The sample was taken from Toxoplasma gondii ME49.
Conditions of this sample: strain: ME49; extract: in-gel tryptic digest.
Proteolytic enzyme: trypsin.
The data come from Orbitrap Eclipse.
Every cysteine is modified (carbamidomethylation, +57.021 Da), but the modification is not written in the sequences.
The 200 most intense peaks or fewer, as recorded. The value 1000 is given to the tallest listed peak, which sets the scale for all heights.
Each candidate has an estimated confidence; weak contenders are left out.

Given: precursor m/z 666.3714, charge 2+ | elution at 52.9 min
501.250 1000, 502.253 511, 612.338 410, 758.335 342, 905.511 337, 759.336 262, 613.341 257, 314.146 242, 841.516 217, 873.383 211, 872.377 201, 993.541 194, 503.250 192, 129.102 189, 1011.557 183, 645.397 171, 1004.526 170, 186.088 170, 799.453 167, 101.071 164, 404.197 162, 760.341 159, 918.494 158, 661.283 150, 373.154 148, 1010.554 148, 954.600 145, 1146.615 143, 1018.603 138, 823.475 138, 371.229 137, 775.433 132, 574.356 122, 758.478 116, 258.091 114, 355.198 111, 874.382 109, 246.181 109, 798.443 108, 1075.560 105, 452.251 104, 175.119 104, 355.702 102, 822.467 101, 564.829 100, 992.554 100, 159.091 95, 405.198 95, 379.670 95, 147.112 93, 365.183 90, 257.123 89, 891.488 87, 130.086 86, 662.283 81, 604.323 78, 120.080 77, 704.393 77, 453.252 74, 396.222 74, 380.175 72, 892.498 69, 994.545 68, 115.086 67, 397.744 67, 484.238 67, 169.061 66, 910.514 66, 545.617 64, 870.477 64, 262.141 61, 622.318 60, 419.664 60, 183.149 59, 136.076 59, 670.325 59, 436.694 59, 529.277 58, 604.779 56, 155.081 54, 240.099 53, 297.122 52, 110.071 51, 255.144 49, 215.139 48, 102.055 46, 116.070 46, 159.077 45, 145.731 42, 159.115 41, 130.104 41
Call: ANQIM(ox)LATQVVK
Probability correct: 99%
Formula: C57H102N16O18S | Monoisotopic mass: 1330.7279 Da | Mass error: +0.3 ppm | Share of listed intensity explained: 23% | Backbone bonds with an ion: 8 of 11 | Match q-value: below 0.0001 | Organism: Toxoplasma gondii | Precursor neutral mass: 1330.728 Da | Residues the ladder does not order: A1-N2, T8-V10
Annotated peaks: y8 = 905.511; b3 = 314.146; y8-CH4SO = 841.516; y1-H2O = 129.102; y6 = 645.397; b2 = 186.088; Imm-Q = 101.071; y9-CH4SO = 954.600; y9 = 1018.603; y7-NH3²⁺ = 371.229; y5 = 574.356; y7 = 758.478; y2 = 246.181; y10-H2O²⁺ = 564.829; y1 = 147.112; y1-NH3 = 130.086; b2-NH3 = 169.061; b6-NH3 = 670.325; b3-NH3 = 297.122; y1-H2O 13C = 130.104